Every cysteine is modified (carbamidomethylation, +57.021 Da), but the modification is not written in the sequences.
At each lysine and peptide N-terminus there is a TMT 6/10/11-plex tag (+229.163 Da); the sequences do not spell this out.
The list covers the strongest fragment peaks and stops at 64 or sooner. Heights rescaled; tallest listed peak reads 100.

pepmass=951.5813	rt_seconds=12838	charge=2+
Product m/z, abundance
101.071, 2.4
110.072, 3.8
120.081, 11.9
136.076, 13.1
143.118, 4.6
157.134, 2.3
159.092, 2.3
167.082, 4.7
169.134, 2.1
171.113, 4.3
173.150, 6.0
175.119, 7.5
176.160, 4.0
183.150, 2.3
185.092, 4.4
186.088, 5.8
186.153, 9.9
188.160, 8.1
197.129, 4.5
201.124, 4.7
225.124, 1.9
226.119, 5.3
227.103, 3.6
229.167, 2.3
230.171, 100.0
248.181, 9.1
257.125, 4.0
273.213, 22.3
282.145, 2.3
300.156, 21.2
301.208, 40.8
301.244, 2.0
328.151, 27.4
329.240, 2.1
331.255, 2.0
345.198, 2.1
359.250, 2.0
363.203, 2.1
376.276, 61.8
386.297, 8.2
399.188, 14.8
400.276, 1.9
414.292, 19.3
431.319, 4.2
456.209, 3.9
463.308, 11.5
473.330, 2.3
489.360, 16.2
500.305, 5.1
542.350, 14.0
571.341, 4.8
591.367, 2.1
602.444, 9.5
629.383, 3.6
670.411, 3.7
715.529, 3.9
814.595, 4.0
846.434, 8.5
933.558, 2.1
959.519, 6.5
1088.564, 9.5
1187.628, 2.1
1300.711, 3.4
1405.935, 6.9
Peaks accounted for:
376.276	y1
489.360	y2
602.444	y3
715.529	y4
814.595	y5
301.208	b1
414.292	b2
542.350	b3
629.383	b4
846.434	b6
959.519	b7
1088.564	b8
1187.628	b9
1300.711	b10
359.250	y1-NH3
273.213	a1
386.297	a2
282.145	internal-GLE-H2O
300.156	internal-GLE
101.071	Q immonium
230.171	whole tag
First choice: ALQSCGLEVLLIK
Estimated probability: 99%
Molecular formula: C80[13C]8H154N18[15N]2O23S; Monoisotopic mass: 1901.1426 Da; Share of listed intensity explained: 61%; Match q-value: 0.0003; Source protein: Small ribosomal subunit protein uS11c (rps11, Q4G348)

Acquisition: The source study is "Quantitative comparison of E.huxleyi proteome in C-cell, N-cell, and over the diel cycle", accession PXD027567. The origin of the sample is Emiliania huxleyi. The proteins had been digested by trypsin. Precursors were fragmented using HCD; instrument: Q Exactive HF.